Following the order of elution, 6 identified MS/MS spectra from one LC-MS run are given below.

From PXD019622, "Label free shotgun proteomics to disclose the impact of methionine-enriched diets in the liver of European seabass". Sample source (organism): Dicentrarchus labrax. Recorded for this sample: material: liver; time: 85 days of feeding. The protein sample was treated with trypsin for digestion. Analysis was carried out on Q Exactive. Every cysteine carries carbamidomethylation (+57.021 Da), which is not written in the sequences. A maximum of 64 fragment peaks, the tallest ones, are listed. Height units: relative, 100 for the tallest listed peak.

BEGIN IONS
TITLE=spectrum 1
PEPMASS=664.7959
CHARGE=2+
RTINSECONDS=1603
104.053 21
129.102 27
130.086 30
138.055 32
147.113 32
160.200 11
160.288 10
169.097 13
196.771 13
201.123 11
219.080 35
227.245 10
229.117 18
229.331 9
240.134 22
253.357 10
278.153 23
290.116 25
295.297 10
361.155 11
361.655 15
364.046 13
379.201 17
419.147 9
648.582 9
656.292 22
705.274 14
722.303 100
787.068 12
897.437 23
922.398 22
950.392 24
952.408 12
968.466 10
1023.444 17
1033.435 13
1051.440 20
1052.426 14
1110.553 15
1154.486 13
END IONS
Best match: RQYCNPMTMK
Conf.: 90%
Formula: C54H89N17O16S3 | Error: -4.7 ppm | Backbone bonds with an ion: 4 of 9
Ion assignments:
* 104.05 = imm. M
* 129.10 = y1-H2O
* 130.09 = y1-NH3
* 147.11 = y1
* 278.15 = y2
* 361.66 = b5++
* 379.20 = y3
* 705.27 = b5-NH3
* 722.30 = b5
* 922.40 = a7
* 950.39 = b7
* 1023.44 = a8
* 1033.44 = b8-H2O
* 1051.44 = b8
* 1154.49 = y9-H2O

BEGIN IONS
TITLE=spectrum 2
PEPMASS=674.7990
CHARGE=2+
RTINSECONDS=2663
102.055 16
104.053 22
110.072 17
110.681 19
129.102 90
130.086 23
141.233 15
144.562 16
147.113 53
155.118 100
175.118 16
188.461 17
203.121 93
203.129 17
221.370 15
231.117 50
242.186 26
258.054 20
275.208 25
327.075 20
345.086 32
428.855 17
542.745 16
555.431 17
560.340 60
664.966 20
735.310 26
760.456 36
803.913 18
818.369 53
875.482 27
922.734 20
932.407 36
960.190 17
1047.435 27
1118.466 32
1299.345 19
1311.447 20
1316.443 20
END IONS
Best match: VMADNPSWDGEK
Conf.: 90%
Formula: C57H85N15O21S | Error: +5.1 ppm | Backbone bonds with an ion: 5 of 11
Ion assignments:
* 102.06 = imm. E
* 104.05 = imm. M
* 129.10 = y1-H2O
* 130.09 = y1-NH3
* 147.11 = y1
* 203.12 = a2
* 231.12 = b2
* 818.37 = y7
* 932.41 = y8
* 1047.44 = y9
* 1118.47 = y10

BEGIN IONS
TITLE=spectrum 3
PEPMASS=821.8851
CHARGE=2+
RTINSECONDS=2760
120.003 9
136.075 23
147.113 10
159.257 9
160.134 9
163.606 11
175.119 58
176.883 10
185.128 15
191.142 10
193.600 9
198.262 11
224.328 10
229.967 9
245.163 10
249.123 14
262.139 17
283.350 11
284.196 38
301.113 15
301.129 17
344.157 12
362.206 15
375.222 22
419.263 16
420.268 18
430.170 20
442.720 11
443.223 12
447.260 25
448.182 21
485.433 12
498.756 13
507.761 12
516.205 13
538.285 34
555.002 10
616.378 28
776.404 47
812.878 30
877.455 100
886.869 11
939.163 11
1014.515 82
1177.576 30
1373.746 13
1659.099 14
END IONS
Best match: SGSSFYHTCGGTLIR
Conf.: 90%
Formula: C70H107N21O23S | Error: -0.8 ppm | Backbone bonds with an ion: 6 of 14
Ion assignments:
* 136.08 = imm. Y
* 175.12 = y1
* 301.11 = b4-H2O
* 301.13 = internal YH
* 448.18 = b5-H2O
* 498.76 = y9-H2O++
* 507.76 = y9++
* 616.38 = y6
* 776.40 = y7
* 812.88 = prec-H2O++
* 877.46 = y8
* 1014.52 = y9
* 1177.58 = y10

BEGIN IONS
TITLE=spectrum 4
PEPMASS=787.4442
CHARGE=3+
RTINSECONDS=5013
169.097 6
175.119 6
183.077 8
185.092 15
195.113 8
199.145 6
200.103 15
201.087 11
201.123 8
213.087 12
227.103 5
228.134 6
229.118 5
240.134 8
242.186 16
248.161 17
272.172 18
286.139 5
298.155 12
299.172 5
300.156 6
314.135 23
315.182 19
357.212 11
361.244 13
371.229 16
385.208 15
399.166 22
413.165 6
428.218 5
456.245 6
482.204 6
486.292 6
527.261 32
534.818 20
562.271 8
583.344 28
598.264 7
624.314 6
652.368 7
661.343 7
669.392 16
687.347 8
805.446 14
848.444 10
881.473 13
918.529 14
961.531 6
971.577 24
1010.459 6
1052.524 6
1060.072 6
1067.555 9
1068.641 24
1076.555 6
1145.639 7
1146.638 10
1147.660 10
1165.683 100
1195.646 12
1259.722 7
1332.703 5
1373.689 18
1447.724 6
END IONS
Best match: IKEVAQPDWKPPPEATLVLTK
Conf.: 99%
Formula: C110H178N26O31 | Error: -1.8 ppm | Backbone bonds with an ion: 10 of 20
Ion assignments:
* 183.08 = internal EA-H2O
* 185.09 = internal PD-CO
* 195.11 = internal PP
* 200.10 = internal AQ
* 201.09 = internal EA
* 201.12 = internal EV-CO
* 213.09 = internal PD
* 227.10 = internal PE
* 229.12 = internal EV
* 242.19 = b2
* 248.16 = y2
* 299.17 = internal VAQ
* 300.16 = internal EVA
* 315.18 = internal WK
* 357.21 = internal KEV
* 361.24 = y3
* 371.23 = b3
* 399.17 = internal PDW
* 428.22 = internal EVAQ
* 486.29 = y9++
* 527.26 = internal PDWK
* 534.82 = y10++
* 583.34 = y11++
* 624.31 = internal PDWKP
* 652.37 = b6-NH3
* 669.39 = b6
* 881.47 = b8
* 971.58 = y9
* 1060.07 = y19++
* 1067.56 = b9
* 1165.68 = y11
* 1195.65 = b10

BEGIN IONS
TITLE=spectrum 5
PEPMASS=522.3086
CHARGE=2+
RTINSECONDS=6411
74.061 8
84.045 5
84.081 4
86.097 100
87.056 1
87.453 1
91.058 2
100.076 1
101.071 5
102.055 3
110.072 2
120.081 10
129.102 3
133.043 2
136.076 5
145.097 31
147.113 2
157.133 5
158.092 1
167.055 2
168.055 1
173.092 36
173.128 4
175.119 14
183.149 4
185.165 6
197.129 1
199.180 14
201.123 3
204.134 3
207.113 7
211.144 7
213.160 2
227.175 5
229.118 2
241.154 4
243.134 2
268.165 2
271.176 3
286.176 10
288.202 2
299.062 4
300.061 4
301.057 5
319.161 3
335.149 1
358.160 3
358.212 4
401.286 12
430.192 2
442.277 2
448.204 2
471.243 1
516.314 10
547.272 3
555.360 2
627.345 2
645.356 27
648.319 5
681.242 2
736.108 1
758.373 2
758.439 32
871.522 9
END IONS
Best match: TAILEDILR
Conf.: 99%
Formula: C46H82N12O15 | Error: +0.4 ppm | Backbone bonds with an ion: 7 of 8
Ion assignments:
* 74.06 = a1
* 84.05 = imm. E-H2O
* 86.10 = imm. L/I
* 102.06 = imm. E
* 145.10 = a2
* 158.09 = y1-NH3
* 173.09 = b2
* 175.12 = y1
* 199.18 = internal IL-CO
* 201.12 = internal DI-CO
* 227.18 = internal IL
* 229.12 = internal DI
* 243.13 = internal LE
* 268.17 = b3-H2O
* 271.18 = y2-NH3
* 286.18 = b3
* 288.20 = y2
* 358.16 = internal LED
* 401.29 = y3
* 471.24 = internal ILED
* 516.31 = y4
* 627.35 = y5-H2O
* 645.36 = y5
* 758.44 = y6
* 871.52 = y7

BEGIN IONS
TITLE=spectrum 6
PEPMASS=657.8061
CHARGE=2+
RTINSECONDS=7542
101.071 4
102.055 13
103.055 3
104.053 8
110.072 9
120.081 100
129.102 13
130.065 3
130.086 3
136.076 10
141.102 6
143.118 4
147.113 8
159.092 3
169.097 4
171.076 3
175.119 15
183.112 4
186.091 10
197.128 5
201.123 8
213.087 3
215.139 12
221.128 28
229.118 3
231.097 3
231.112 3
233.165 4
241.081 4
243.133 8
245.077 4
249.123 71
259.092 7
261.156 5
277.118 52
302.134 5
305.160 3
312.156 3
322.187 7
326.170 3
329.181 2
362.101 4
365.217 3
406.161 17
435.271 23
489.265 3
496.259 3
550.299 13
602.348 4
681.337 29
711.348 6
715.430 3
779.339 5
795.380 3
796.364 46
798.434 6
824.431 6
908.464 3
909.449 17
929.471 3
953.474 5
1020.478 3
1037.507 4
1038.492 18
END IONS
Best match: FEESNWSLFR
Conf.: 90%
Formula: C61H83N15O18 | Error: -4.9 ppm | Backbone bonds with an ion: 5 of 9
Ion assignments:
* 102.06 = imm. E
* 120.08 = imm. F
* 159.09 = imm. W
* 175.12 = y1
* 183.11 = internal SL-H2O
* 201.12 = internal SL
* 231.10 = internal EE-CO
* 241.08 = internal EE-H2O
* 249.12 = a2
* 259.09 = internal EE
* 277.12 = b2
* 305.16 = y2-NH3
* 322.19 = y2
* 406.16 = b3
* 435.27 = y3
* 909.45 = y7
* 1038.49 = y8
Apparently also in the isolation window: KIEDLGAAMEEALILDNK (3+), giving y1 147.11, y2 261.16, y4 489.27, y5 602.35, y6 715.43, b8 798.43, b9 929.47